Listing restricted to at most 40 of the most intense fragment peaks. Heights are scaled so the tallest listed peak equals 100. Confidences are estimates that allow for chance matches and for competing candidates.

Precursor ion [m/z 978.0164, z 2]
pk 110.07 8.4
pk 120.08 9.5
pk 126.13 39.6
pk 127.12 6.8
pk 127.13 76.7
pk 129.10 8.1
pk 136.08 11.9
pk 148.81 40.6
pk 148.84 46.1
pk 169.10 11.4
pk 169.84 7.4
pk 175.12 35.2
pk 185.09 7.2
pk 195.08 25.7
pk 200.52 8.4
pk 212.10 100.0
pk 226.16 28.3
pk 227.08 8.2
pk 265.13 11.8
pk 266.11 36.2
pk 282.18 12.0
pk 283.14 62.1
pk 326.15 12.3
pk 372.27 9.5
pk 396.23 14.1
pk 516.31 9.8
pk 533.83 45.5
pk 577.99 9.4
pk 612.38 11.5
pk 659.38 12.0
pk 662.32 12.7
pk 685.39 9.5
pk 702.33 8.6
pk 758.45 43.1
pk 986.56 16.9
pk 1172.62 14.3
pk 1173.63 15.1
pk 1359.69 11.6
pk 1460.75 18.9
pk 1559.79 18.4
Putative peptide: NPAIVTADADLDVAATGIAR picked at isotope +1
Probability: 0.90
Chemical formula: C83H140N24O30; Theoretical neutral mass: 1953.0167 Da; Bonds covered: 8 of 19; Protein match: L-glutamate gamma-semialdehyde dehydrogenase (KCV87_04570, A0AA45L8P5); Location: 287-306; Taxon: Actinosynnema pretiosum; Measured neutral mass: 1954.018 Da (M+1 peak); Order taken from the database: N1-P2, V5-D8, A9-D10, L11-D12, A14-A19
Annotation: b2 212.10, b3 283.14, y8 758.45, b3-NH3 266.11, y1 175.12, b2-NH3 195.08, y10 986.56, y12 13C 1173.63, y12 1172.62, b4 396.23, y7 659.38, internal PAI 282.18, b3-H2O 265.13, internal PA 169.10

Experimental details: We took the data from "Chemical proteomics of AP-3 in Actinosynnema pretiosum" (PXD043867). The sample analysed here came from Actinosynnema pretiosum. The study asks which proteins of the ansamitocin P-3 (AP-3) producer Actinosynnema pretiosum bind its own product. Cell lysates were photo-crosslinked with an AP-3-derived diazirine-alkyne probe (QG-YNE) or a control probe lacking AP-3 (dead-YNE), enriched on streptavidin, and compared by TMT 2-plex in three assays with different UV exposure times. Conditions of this sample: strain: ATCC 31280; material: mycelium cell lysate; genotype: wild type; extract: photoaffinity probe pull-down, streptavidin enrichment; tmt mix: dead-YNE control probe (126) and QG-YNE AP-3 probe (127). Peptides were produced with trypsin as the protease. Instrument: Orbitrap Fusion Lumos; fragmentation: HCD.